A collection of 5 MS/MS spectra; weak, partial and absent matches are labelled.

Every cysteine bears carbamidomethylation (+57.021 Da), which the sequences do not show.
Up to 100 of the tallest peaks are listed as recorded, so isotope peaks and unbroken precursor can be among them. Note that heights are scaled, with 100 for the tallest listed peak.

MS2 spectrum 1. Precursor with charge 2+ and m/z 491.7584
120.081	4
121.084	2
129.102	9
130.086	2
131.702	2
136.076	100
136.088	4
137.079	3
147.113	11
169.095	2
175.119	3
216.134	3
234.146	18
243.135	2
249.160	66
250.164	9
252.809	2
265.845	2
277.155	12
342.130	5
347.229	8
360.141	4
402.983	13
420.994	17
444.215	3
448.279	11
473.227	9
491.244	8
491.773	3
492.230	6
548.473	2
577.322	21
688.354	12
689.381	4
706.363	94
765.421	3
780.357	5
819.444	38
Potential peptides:
* YLEETISK | 0.50
* YLEETLSK | 0.50
These differ only by I and L, which have the same mass.
Neutral mass: 981.502 Da
Annotation for the first candidate: y1-H2O 129.102; y1-NH3 130.086; imm(Y) 136.076; imm(Y) 13C 137.079; y1 147.113; y2-H2O 216.134; y2 234.146; internal-LE 243.135; a2 249.160; a2 13C 250.164; b2 277.155; internal-EET-H2O 342.130; y3 347.229; internal-EET 360.141; y4 448.279; internal-LEET 473.227; y5 577.322; y6-H2O 688.354; y6 706.363; y7 819.444

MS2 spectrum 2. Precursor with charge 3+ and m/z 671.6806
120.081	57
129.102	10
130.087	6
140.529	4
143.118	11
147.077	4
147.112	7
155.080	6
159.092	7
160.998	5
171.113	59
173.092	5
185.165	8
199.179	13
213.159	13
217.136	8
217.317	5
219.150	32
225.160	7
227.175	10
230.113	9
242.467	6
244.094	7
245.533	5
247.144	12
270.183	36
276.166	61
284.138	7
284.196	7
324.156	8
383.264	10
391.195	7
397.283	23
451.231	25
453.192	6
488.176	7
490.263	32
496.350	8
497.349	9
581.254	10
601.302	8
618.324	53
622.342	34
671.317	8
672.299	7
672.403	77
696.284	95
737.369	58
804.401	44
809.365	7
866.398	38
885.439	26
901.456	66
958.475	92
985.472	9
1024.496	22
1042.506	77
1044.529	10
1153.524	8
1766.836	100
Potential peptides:
* VAVLLMDTQGTFDSTSTVK | 0.99
PTMs: none
Theoretical neutral mass: 2012.0136 Da
Neutral mass: 2012.020 Da
Annotation: imm(F) 120.081; y1-H2O 129.102; y1-NH3 130.087; a2 143.118; y1 147.112; b2 171.113; b3 270.183; internal-AVL 284.196; b4 383.264; internal-AVLL 397.283; b5 496.350; y6 622.342; y7 737.369; y9 985.472; y10-H2O 1024.496; y10 1042.506; y11-NH3 1153.524

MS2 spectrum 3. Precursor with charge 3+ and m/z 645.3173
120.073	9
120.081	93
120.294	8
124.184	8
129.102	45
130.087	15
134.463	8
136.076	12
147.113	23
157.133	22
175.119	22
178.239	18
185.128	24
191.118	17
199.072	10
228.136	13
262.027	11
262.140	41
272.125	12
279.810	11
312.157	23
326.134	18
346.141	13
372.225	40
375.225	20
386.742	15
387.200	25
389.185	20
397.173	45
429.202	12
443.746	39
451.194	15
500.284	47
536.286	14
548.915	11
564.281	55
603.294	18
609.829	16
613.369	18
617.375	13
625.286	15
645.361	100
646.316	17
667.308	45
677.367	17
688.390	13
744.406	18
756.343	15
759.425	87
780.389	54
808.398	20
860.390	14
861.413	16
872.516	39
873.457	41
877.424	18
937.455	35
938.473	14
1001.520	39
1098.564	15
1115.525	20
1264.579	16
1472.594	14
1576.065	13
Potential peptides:
* EGIENVNIQEMLLEM[+15.9949]R | 0.90
PTMs: oxidation on M15
Theoretical neutral mass: 1932.9285 Da
Neutral mass: 1932.930 Da
Annotation: y1 175.119; y3-CH4SO 387.200; b4 429.202; y3 451.194; y4-CH4SO 500.284; y4 564.281; y5-CH4SO 613.369; b6-NH3 625.286; y5 677.367; y6-CH4SO 744.406; b7 756.343; y6 808.398; y7 937.455

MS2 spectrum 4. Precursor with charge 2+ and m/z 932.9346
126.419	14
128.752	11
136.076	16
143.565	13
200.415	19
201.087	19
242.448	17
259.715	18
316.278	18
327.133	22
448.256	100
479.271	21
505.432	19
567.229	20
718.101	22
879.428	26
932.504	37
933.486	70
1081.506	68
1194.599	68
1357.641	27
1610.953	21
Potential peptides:
* AEGSYYLTTNSETPFGK | 0.90
PTMs: none
Theoretical neutral mass: 1863.8527 Da
Neutral mass: 1863.855 Da
Annotation: imm(Y) 136.076; b2 201.087; b4-H2O 327.133; y4 448.256; y8 879.428; y10 1081.506; y11 1194.599; y12 1357.641

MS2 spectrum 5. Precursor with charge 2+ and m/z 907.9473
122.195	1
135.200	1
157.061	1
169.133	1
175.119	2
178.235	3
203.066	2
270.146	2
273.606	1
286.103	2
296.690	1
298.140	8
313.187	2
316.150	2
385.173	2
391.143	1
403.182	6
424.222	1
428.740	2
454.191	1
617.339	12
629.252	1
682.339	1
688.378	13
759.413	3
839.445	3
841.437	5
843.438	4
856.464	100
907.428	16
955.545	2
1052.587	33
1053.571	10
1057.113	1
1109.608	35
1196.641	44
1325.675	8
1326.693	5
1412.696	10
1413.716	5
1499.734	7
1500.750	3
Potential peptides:
* DSLSSESGPVPAAGGSLQR | 0.99
PTMs: none
Theoretical neutral mass: 1813.8806 Da
Neutral mass: 1813.880 Da
Annotation: y1 175.119; b2 203.066; b3-H2O 298.140; b3 316.150; b4-H2O 385.173; internal-SSES 391.143; b4 403.182; y9^2 428.740; y6 617.339; y7 688.378; y8 759.413; y9-NH3 839.445; y18-H2O^2 841.437; y9 856.464; y10 955.545; y11 1052.587; y12 1109.608; y13 1196.641; y14 1325.675; y15 1412.696; y16 1499.734; y16 13C 1500.750

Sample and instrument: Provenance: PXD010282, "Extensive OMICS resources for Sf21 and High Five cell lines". The study's record names Spodoptera frugiperda and Trichoplusia ni. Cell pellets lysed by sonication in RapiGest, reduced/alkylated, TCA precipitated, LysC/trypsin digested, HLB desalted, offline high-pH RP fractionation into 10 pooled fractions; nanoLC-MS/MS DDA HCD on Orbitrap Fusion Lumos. The protease here was trypsin. Fragment m/z values are singly charged equivalents where a charge could be assigned, and as recorded otherwise.